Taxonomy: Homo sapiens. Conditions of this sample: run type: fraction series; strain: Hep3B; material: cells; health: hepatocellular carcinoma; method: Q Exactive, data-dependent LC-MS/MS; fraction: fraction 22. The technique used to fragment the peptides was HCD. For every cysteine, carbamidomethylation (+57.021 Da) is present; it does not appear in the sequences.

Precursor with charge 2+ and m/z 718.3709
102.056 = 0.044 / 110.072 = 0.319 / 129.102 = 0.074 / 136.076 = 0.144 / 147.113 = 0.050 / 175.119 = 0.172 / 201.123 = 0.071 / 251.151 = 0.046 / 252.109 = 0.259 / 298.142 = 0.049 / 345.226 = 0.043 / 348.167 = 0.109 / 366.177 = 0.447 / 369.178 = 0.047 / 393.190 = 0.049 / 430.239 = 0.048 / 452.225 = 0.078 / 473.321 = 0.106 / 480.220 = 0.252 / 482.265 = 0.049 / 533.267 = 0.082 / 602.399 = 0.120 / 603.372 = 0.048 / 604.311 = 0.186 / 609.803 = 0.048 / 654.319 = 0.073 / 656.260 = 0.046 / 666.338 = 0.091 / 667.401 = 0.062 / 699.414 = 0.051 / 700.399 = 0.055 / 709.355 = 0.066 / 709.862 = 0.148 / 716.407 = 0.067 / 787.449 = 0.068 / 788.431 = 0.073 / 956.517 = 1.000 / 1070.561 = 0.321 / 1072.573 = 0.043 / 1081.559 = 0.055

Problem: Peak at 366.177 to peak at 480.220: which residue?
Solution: Delta = 114.043; match: asparagine (N) (residue mass 114.043).

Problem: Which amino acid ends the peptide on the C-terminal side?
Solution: Arginine (R).

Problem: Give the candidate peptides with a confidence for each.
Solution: DIHNPATNEVIGR
Match confidence: firm

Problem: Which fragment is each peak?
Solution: 175.119 y1, 345.226 y3, 788.431 y7, 430.239 y8++, 956.517 y9, 1070.561 y10, 604.311 y11++, 366.177 b3, 480.220 b4, 348.167 b3-H2O, 201.123 a2, 452.225 a4, 709.862 precursor-NH3++, 251.151 internal IH, 252.109 internal HN, 102.056 Imm-E, 110.072 Imm-H

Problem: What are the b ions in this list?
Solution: b3 and b4.

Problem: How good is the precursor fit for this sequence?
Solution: That is an error of +4.0 ppm, since the calculated m/z is 718.3680.